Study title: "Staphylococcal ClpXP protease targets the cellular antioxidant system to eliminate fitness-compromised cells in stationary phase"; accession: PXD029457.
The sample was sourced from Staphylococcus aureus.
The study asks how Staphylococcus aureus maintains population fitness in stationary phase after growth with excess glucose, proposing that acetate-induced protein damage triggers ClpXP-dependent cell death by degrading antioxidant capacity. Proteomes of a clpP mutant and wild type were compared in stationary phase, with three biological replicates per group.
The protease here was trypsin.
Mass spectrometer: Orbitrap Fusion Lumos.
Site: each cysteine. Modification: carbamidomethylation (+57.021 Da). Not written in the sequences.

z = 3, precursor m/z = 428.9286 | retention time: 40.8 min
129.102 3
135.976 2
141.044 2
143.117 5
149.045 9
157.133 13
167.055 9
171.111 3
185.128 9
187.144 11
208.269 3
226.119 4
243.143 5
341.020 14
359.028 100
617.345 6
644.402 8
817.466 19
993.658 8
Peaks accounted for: 129.102 (y1-H2O), 157.133 (a2), 185.128 (b2), 617.345 (y5), 817.466 (y7)
Peptide call: LAIAVSLMNKPK
Conf.: probable, 90%
Modifications: none; Calculated monoisotopic mass: 1283.7635 Da; Cleavages seen: 3 of 11; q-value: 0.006